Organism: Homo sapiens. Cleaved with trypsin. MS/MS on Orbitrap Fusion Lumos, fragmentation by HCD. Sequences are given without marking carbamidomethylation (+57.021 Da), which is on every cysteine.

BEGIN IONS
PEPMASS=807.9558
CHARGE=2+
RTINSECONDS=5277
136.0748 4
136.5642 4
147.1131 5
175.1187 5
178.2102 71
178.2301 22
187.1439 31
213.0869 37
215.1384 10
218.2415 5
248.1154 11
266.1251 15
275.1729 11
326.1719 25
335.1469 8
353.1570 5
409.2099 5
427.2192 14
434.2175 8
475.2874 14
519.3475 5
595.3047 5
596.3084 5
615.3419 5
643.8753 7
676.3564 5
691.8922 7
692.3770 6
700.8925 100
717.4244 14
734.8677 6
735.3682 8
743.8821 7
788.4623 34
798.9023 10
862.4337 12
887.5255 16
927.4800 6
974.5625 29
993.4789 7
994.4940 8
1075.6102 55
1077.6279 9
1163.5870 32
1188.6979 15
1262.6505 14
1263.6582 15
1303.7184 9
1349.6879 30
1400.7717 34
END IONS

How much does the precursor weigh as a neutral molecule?
It comes to 1613.897 Da, via (m/z − 1.00728) × 2.

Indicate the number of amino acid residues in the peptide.
Number of residues: 15.

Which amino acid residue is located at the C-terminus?
K, that is, lysine.

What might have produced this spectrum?
TLPDITSVAK[GG]SLGAK, confident

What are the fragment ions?
y1 147.1131
y3 275.1729
y5 475.2874
y6 717.4244
y7 788.4623
y8 887.5255
y9 974.5625
y10 1075.6102
y11 1188.6979
y12 1303.7184
y13 1400.7717
y13 2+ 700.8925
b2 215.1384
b4 427.2192
y13-H2O 2+ 691.8922
y13-NH3 2+ 692.3770
b4-H2O 409.2099
a2 187.1439
int PD 213.0869
int LPD 326.1719

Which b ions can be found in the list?
b2 and b4.

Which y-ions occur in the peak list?
y1, y3, y5, y6, y7, y8, y9, y10, y11, y12 and y13.

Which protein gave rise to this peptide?
Serine dehydratase-like (SDSL, Q96GA7), residues 218 to 232.